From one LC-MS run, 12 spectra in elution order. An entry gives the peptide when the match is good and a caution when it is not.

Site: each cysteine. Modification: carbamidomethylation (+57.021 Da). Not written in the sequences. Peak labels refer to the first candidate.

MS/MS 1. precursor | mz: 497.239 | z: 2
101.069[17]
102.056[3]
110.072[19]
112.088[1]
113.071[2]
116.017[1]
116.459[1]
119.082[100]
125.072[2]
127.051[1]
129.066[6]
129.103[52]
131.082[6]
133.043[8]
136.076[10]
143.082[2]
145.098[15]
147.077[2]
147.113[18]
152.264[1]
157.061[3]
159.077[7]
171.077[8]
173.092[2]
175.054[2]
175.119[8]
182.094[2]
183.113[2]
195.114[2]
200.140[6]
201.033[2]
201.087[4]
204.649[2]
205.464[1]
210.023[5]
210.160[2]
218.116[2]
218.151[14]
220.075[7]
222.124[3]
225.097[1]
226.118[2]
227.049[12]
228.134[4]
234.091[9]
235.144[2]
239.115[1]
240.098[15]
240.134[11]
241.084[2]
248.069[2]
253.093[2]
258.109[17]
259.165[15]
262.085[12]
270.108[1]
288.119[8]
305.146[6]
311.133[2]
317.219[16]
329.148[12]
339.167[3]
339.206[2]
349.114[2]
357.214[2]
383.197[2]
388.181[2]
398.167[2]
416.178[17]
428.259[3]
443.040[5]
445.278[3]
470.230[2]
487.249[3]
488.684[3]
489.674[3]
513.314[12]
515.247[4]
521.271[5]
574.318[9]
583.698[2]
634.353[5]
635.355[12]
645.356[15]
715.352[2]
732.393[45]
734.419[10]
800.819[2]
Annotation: [(147.113, "y1 +K"), (218.151, "y2 +A"), (317.219, "y3 +V"), (445.278, "y4 +Q"), (574.318, "y5 +E"), (645.356, "y6 +A"), (732.393, "y7 +S"), (262.085, "b2 +TC"), (349.114, "b3 +S"), (129.103, "y1-18"), (200.140, "y2-18"), (428.259, "y4-17"), (715.352, "y7-17"), (234.091, "a2"), (270.108, "internal SAE-18"), (288.119, "internal SAE"), (311.133, "internal AEQ-18"), (329.148, "internal AEQ"), (416.178, "internal SAEQ"), (102.056, "E immonium"), (133.043, "C(cam) immonium")]
Match: TCSAEQVAK - confident, 99%
From protein: FeS assembly protein SufD (HMPREF9195_01179, A0AA87TEX4)
Position in protein: 45-53

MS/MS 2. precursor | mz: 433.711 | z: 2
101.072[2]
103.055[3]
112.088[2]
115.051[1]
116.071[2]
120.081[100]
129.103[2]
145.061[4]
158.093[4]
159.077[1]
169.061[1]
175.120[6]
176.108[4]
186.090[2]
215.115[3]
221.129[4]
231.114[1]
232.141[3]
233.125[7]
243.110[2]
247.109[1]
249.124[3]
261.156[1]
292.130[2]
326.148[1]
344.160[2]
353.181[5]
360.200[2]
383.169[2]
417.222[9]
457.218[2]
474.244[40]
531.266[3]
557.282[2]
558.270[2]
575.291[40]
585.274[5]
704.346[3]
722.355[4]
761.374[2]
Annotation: [(175.120, "y1 +R"), (232.141, "y2 +G"), (360.200, "y3 +Q"), (417.222, "y4 +G"), (474.244, "y5 +G"), (575.291, "y6 +T"), (722.355, "y7 +F"), (145.061, "b2 +SG"), (292.130, "b3 +F"), (158.093, "y1-17"), (215.115, "y2-17"), (457.218, "y5-17"), (557.282, "y6-18"), (558.270, "y6-17"), (704.346, "y7-18"), (761.374, "y8-18"), (115.051, "internal GG"), (159.077, "internal TG"), (186.090, "internal GQ"), (221.129, "internal FT-28"), (231.114, "internal FT-18"), (243.110, "internal GGQ"), (249.124, "internal FT"), (344.160, "internal TGGQ"), (101.072, "Q immonium"), (112.088, "R-17 immonium"), (120.081, "F immonium")]
Match: SGFTGGQGR - confident, 99%
From protein: Translation initiation factor IF-2 (infB, A0AA87TFZ0)
Position in protein: 194-202

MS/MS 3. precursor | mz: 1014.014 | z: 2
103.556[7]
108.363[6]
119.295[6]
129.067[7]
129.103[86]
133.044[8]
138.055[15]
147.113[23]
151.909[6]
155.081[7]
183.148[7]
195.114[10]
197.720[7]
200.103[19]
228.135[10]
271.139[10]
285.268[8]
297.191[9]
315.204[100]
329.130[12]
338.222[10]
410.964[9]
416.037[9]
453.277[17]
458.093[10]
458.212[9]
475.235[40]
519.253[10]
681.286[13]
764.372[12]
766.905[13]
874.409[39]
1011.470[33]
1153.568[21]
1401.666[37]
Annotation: [(147.113, "y1 +K"), (315.204, "y3 +PA"), (475.235, "y4 +C"), (874.409, "y8"), (1011.470, "y9 +H"), (1401.666, "y13"), (129.103, "y1-18"), (297.191, "y3-18"), (458.212, "y4-17"), (338.222, "b3-18"), (200.103, "internal QA"), (228.135, "internal VQ"), (271.139, "internal QAA"), (329.130, "internal CPA"), (133.044, "C(cam) immonium")]
Match: KVQAAQFTAAHGDQVCPAK - probable, 90%
From protein: Alkyl hydroperoxide reductase C (HMPREF9195_01666, A0AA87TEP1)
Position in protein: 152-170

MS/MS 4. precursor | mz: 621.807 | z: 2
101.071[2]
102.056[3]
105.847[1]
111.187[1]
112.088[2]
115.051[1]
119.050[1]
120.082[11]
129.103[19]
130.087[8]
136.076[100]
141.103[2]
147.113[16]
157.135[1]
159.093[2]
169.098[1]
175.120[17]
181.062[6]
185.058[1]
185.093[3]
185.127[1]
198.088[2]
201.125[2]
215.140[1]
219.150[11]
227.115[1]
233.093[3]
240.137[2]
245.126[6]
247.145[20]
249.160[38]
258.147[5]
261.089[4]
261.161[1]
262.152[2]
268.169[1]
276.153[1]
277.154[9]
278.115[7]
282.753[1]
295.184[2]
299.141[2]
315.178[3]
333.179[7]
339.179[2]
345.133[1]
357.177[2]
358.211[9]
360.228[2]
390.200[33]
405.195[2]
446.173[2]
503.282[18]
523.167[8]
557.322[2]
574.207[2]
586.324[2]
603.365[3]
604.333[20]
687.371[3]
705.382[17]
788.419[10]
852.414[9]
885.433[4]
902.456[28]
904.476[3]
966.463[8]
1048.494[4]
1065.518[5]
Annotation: [(147.113, "y1 +K"), (276.153, "y2 +E"), (333.179, "y3 +G"), (390.200, "y4 +G"), (503.282, "y5 +L"), (604.333, "y6 +T"), (705.382, "y7 +T"), (852.414, "y8 +M[+15.9949]"), (966.463, "y9 +N"), (277.154, "b2 +IY"), (129.103, "y1-18"), (130.087, "y1-17"), (258.147, "y2-18"), (586.324, "y6-18"), (687.371, "y7-18"), (788.419, "y8-64"), (902.456, "y9-64"), (1065.518, "y10-64"), (249.160, "a2"), (115.051, "internal GG"), (215.140, "internal TL"), (278.115, "internal YN"), (357.177, "internal LGGE"), (102.056, "E immonium"), (136.076, "Y immonium")]
Match: IYNM[+15.9949]TTLGGEK - confident, 99%
From protein: TRAP transporter solute receptor, DctP family (HMPREF9195_02134, A0AA87NP55)
Position in protein: 61-71

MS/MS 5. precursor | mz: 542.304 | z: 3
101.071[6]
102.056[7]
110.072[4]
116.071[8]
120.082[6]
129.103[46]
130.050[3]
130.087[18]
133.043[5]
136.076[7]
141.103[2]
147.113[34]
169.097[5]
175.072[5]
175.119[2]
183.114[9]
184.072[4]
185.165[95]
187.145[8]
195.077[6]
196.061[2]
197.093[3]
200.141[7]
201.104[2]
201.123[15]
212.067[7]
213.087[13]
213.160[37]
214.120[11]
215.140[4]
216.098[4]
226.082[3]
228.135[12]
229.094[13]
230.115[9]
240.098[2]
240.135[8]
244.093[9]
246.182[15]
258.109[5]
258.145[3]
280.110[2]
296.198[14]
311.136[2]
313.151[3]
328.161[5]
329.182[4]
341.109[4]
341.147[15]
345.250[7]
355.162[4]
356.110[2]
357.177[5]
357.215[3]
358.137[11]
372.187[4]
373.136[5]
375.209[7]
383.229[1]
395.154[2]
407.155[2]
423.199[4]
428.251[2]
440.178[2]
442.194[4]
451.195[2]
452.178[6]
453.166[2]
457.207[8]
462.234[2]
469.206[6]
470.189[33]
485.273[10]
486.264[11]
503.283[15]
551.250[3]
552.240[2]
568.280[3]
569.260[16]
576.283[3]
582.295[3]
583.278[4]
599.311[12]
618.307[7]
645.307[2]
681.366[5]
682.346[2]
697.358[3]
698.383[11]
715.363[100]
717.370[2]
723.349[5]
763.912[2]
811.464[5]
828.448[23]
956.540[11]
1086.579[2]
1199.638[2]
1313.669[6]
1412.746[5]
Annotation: [(147.113, "y1 +K"), (246.182, "y2 +V"), (503.283, "y4 +QE"), (618.307, "y5 +D"), (715.363, "y6 +P"), (828.448, "y7 +I"), (956.540, "y8 +K"), (1199.638, "y10 +NE"), (1313.669, "y11 +N"), (1412.746, "y12 +V"), (213.160, "b2 +VL"), (129.103, "y1-18"), (130.087, "y1-17"), (357.215, "y3-18"), (485.273, "y4-18"), (697.358, "y6-18"), (185.165, "a2"), (213.087, "internal PD"), (214.120, "internal VN"), (216.098, "internal NE-28"), (226.082, "internal NE-18"), (229.094, "internal NN"), (230.115, "internal QE-28"), (240.098, "internal QE-18"), (240.135, "internal EK-18"), (244.093, "internal NE"), (258.109, "internal QE"), (258.145, "internal EK"), (328.161, "internal VNN"), (341.147, "internal PDQ"), (357.177, "internal QEV"), (358.137, "internal NNE"), (372.187, "internal NEK"), (373.136, "internal DQE"), (457.207, "internal VNNE"), (470.189, "internal PDQE"), (569.260, "internal PDQEV"), (101.071, "Q immonium"), (102.056, "E immonium")]
Match: VLVNNEKIPDQEVK - confident, 99%
From protein: Ribonuclease Y (rny, A0AA87NRX5)
Position in protein: 465-478

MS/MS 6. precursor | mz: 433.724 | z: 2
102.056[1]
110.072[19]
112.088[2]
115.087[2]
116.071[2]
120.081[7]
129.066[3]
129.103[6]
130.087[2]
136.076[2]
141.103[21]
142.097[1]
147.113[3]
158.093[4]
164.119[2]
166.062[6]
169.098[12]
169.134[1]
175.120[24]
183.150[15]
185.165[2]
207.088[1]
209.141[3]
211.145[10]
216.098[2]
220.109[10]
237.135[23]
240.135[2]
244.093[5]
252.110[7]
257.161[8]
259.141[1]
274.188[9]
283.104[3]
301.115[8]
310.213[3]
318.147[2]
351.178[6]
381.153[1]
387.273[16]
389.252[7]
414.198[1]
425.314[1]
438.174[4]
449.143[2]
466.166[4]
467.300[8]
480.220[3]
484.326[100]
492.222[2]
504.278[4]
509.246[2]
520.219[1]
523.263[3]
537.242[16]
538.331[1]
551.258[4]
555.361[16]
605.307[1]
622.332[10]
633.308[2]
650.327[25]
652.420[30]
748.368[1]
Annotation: [(175.120, "y1 +R"), (389.252, "y3 +LT"), (504.278, "y4 +D"), (216.098, "b2 +TN"), (158.093, "y1-17"), (259.141, "y2-17"), (748.368, "y6-17"), (112.088, "R-17 immonium"), (120.081, "F immonium")]
Match: TNFDLTR - probable, 90%
From protein: Glycine--tRNA ligase (glyQS, A0AA87NR43)
Position in protein: 275-281

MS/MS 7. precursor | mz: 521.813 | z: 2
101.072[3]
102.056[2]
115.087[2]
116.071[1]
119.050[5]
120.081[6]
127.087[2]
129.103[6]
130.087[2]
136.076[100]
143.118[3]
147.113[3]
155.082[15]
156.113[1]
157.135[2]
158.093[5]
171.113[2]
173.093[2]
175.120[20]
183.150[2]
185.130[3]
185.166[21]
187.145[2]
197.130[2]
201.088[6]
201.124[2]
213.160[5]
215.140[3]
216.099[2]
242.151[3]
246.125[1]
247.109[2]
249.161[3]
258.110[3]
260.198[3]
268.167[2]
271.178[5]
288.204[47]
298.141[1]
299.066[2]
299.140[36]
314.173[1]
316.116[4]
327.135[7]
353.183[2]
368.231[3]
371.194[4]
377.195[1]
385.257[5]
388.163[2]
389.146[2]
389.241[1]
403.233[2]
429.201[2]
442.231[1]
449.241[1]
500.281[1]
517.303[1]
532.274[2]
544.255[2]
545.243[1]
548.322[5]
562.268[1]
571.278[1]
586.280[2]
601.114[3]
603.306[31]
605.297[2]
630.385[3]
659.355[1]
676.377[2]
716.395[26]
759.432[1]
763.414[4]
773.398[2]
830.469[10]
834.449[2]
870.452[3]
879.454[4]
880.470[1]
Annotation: [(147.113, "y1 +K"), (260.198, "y2 +L"), (389.241, "y3 +E"), (517.303, "y4 +Q"), (630.385, "y5 +I"), (759.432, "y6 +E"), (830.469, "y7 +A"), (213.160, "b2 +LV"), (129.103, "y1-18"), (130.087, "y1-17"), (500.281, "y4-17"), (185.166, "a2"), (101.072, "Q immonium"), (102.056, "E immonium")]
Match: LVAEIQELK - probable, 90%
From protein: Uncharacterized AAA domain-containing protein ycf46 (HMPREF9195_01322, A0AA87NQT6)
Position in protein: 571-579

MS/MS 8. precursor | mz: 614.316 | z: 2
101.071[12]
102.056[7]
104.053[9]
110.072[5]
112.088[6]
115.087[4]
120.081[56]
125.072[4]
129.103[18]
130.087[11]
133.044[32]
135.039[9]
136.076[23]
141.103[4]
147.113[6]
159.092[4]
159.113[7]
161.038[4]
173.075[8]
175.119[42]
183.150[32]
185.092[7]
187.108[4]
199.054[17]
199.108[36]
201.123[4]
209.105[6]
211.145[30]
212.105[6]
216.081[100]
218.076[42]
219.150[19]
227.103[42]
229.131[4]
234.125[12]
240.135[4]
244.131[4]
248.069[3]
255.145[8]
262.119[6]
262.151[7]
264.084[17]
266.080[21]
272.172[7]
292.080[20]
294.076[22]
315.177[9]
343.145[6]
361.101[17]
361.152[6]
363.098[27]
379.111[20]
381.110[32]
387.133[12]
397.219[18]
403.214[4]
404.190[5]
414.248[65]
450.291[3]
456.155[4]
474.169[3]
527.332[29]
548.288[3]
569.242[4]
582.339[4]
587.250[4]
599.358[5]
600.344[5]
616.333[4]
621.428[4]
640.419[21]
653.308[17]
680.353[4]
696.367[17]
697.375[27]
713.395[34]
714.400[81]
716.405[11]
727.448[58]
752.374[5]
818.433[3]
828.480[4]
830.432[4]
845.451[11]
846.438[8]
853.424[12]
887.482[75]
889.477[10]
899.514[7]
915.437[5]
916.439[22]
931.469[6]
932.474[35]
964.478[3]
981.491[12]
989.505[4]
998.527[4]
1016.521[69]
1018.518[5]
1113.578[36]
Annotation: [(175.119, "y1 +R"), (272.172, "y2 +P"), (403.214, "y3 +M"), (653.308, "y5 +SY"), (752.374, "y6 +V"), (853.424, "y7 +T"), (981.491, "y8 +Q"), (255.145, "y2-17"), (229.131, "b2-18"), (219.150, "a2"), (101.071, "Q immonium"), (104.053, "M immonium"), (112.088, "R-17 immonium"), (120.081, "F immonium"), (136.076, "Y immonium")]
Match: FVQTVSYMPR - probable, 90%
From protein: ABC transmembrane type-1 domain-containing protein (HMPREF9195_01648, A0AA87NTZ8)
Position in protein: 142-151
Probable co-eluting peptide: IPECSIIPAAR [z=2] - b2 211.145, y4 414.248, y5 527.332, b5 587.250, y6 640.419, y7 727.448, y8 887.482, y9 1016.521, y10 1113.578

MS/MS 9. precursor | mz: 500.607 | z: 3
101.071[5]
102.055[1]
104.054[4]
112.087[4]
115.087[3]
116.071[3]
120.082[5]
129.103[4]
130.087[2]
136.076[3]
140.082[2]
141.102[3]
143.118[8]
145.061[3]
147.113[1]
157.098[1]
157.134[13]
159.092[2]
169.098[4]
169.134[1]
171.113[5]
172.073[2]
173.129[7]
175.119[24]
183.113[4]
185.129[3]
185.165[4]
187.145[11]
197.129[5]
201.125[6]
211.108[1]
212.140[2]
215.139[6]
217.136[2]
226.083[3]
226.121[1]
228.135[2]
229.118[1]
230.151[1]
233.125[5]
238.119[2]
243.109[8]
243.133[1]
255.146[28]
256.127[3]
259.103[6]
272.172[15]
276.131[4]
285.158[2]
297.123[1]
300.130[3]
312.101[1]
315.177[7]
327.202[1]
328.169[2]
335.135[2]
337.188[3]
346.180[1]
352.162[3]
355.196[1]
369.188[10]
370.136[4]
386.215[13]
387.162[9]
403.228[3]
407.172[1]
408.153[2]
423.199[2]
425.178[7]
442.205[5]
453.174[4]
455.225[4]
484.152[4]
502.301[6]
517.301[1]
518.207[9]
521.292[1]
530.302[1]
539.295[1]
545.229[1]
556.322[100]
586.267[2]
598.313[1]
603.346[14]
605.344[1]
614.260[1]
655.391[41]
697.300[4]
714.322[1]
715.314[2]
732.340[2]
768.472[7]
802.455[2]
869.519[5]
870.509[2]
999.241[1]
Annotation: [(175.119, "y1 +R"), (272.172, "y2 +P"), (386.215, "y3 +N"), (556.322, "y5 +GI"), (655.391, "y6 +V"), (768.472, "y7 +L"), (869.519, "y8 +T"), (145.061, "b2 +SG"), (259.103, "b3 +N"), (387.162, "b4 +Q"), (518.207, "b5 +M"), (732.340, "b7 +IT"), (255.146, "y2-17"), (369.188, "y3-17"), (539.295, "y5-17"), (370.136, "b4-17"), (614.260, "b6-17"), (714.322, "b7-18"), (715.314, "b7-17"), (129.103, "internal VG-28"), (143.118, "internal GI-28"), (157.098, "internal VG"), (171.113, "internal GI"), (172.073, "internal GN"), (187.145, "internal IT-28"), (197.129, "internal IT-18"), (215.139, "internal IT"), (228.135, "internal IN"), (243.109, "internal NQ"), (285.158, "internal GIN"), (300.130, "internal GNQ"), (328.169, "internal MIT-18"), (346.180, "internal MIT"), (101.071, "Q immonium"), (104.054, "M immonium"), (112.087, "R-17 immonium")]
Match: SGNQMITLVGINPR - confident, 99%
From protein: P83100 family protein (HMPREF9195_00864, A0AA87NV34)
Position in protein: 490-503

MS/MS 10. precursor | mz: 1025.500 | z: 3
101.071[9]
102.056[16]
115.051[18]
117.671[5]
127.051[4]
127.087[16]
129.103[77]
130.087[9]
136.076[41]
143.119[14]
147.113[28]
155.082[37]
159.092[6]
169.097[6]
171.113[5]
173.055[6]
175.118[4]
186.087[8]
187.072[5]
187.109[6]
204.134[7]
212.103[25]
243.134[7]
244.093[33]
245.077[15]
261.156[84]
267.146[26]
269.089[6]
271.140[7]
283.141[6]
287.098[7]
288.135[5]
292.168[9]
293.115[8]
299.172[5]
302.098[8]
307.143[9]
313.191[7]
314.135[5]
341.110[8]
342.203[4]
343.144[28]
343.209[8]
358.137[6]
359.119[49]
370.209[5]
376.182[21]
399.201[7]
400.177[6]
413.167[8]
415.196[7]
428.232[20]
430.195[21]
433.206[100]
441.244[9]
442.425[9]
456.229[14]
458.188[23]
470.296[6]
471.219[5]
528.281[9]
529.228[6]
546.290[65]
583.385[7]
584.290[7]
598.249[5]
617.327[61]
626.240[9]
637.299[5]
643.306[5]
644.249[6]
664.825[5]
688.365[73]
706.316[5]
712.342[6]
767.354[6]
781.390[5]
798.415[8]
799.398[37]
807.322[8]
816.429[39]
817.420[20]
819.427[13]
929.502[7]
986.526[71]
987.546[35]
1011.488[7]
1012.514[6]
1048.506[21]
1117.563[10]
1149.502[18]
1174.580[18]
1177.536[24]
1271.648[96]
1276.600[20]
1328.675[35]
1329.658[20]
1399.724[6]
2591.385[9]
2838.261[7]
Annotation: [(147.113, "y1 +K"), (204.134, "y2 +G"), (261.156, "y3 +G"), (376.182, "y4 +D"), (433.206, "y5 +G"), (546.290, "y6 +L"), (617.327, "y7 +A"), (688.365, "y8 +A"), (816.429, "y9 +Q"), (929.502, "y10 +I"), (986.526, "y11 +G"), (1117.563, "y12 +M"), (1174.580, "y13 +G"), (1271.648, "y14 +P"), (1328.675, "y15 +G"), (664.825, "y15^2+"), (1399.724, "y16 +A"), (115.051, "b2 +GG"), (244.093, "b3 +E"), (359.119, "b4 +D"), (458.188, "b5 +V"), (529.228, "b6 +A"), (644.249, "b7 +D"), (807.322, "b8 +Y"), (1048.506, "b10 +KI"), (1177.536, "b11 +E"), (1276.600, "b12 +V"), (129.103, "y1-18"), (130.087, "y1-17"), (187.109, "y2-17"), (415.196, "y5-18"), (528.281, "y6-18"), (798.415, "y9-18"), (799.398, "y9-17"), (341.110, "b4-18"), (626.240, "b7-18"), (430.195, "a5"), (127.087, "internal GP-28"), (143.119, "internal VA-28"), (155.082, "internal GP"), (171.113, "internal VA"), (173.055, "internal DG"), (186.087, "internal NA"), (187.072, "internal GE"), (212.103, "internal GPG"), (243.134, "internal IE"), (245.077, "internal ED"), (271.140, "internal QAA"), (283.141, "internal AGPG"), (287.098, "internal DGN"), (292.168, "internal YK"), (299.172, "internal GIQ"), (302.098, "internal GED"), (342.203, "internal IEV"), (343.144, "internal GPGM"), (358.137, "internal DGNA"), (370.209, "internal GIQA"), (456.229, "internal PGMGI"), (470.296, "internal KIEV"), (584.290, "internal PGMGIQ"), (101.071, "Q immonium"), (102.056, "E immonium"), (136.076, "Y immonium")]
Match: GGEDVADYKIEVIDGNAGPGMGIQAALGDGGK - confident, 99%
From protein: Glycine/betaine/sarcosine/D-proline reductase family selenoprotein B (HMPREF9195_00486, A0AA87TFR0)
Position in protein: 16-47

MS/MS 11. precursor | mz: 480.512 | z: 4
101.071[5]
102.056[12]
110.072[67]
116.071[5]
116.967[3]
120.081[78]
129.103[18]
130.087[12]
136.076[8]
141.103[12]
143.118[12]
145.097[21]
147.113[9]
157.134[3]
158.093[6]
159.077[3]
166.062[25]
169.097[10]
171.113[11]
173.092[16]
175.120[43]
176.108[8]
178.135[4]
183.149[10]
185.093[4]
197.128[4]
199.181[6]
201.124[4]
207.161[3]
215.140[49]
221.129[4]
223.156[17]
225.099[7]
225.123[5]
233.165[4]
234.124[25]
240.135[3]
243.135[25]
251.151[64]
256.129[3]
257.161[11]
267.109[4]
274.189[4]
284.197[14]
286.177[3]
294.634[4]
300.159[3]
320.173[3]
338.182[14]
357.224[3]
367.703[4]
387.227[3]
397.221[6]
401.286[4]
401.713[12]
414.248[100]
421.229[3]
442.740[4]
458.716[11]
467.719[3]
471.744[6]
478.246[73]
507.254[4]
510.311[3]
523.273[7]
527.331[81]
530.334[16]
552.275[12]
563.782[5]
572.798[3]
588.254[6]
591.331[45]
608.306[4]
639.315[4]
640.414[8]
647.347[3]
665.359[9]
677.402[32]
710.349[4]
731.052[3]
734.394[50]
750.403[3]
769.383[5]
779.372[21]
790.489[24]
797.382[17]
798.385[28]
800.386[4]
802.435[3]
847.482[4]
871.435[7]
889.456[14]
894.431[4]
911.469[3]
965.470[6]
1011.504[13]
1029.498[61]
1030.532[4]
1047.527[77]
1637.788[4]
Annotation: [(175.120, "y1 +R"), (274.189, "y2 +V"), (421.229, "y3 +M[+15.9949]"), (478.246, "y4 +G"), (591.331, "y5 +L"), (251.151, "b2 +LH"), (338.182, "b3 +S"), (665.359, "b6 +VVE"), (802.435, "b7 +H"), (401.713, "b7^2+"), (889.456, "b8 +S"), (1047.527, "b10 +AS"), (572.798, "b11^2+ +P"), (608.306, "b12^2+ +A"), (158.093, "y1-17"), (257.161, "y2-17"), (357.224, "y3-64"), (414.248, "y4-64"), (527.331, "y5-64"), (640.414, "y6-64"), (320.173, "b3-18"), (647.347, "b6-18"), (871.435, "b8-18"), (471.744, "b9-18^2+"), (563.782, "b11-18^2+"), (223.156, "a2"), (256.129, "internal ASP"), (284.197, "internal ILG"), (286.177, "internal SVV"), (102.056, "E immonium"), (110.072, "H immonium")]
Match: LHSVVEHSASPAILGM[+15.9949]VR - confident, 99%
From protein: Large ribosomal subunit protein uL30 (rpmD, A0AA87NTM4)
Position in protein: 32-49

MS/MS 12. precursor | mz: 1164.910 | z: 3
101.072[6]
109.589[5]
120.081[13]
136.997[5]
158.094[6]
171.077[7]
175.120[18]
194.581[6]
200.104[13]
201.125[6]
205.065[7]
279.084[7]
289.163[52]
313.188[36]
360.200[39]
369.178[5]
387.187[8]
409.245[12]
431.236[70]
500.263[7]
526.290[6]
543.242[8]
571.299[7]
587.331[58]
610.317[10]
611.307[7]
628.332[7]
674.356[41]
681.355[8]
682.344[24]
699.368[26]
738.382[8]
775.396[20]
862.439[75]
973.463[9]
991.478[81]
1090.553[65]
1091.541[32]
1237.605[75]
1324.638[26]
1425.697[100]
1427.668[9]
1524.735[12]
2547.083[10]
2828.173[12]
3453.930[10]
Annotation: [(175.120, "y1 +R"), (289.163, "y3 +GG"), (360.200, "y4 +A"), (431.236, "y5 +A"), (587.331, "y7 +GV"), (674.356, "y8 +S"), (775.396, "y9 +T"), (862.439, "y10 +S"), (991.478, "y11 +E"), (1090.553, "y12 +V"), (1237.605, "y13 +F"), (1324.638, "y14 +S"), (1425.697, "y15 +T"), (200.104, "b2 +QA"), (313.188, "b3 +L"), (628.332, "b6 +LSD"), (699.368, "b7 +A"), (158.094, "y1-17"), (973.463, "y11-18"), (409.245, "b4-17"), (610.317, "b6-18"), (611.307, "b6-17"), (681.355, "b7-18"), (682.344, "b7-17"), (101.072, "a1"), (201.125, "internal LS"), (205.065, "internal M[+15.9949]G"), (279.084, "internal MM[+15.9949]"), (387.187, "internal LSDA"), (120.081, "F immonium")]
Match: QALLSDAIGTVFGAMM[+15.9949]GTSTVTSFVESTSGVAAGGR - likely, 70% or QALLSDAIGTVFGAM[+15.9949]MGTSTVTSFVESTSGVAAGGR - unlikely, 30%
These differ only in where the modification sits.
From protein: MFS transporter, AGZA family, xanthine/uracil permease (HMPREF9195_00191, A0AA87NNU5)
Position in protein: 283-318

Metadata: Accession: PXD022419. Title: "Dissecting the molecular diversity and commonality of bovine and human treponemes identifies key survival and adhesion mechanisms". Conditions of this sample: organism: Treponema sp. T19; material: cell pellet. Peptides were generated by digestion with trypsin. The mass spectrometer used for acquisition was Q Exactive.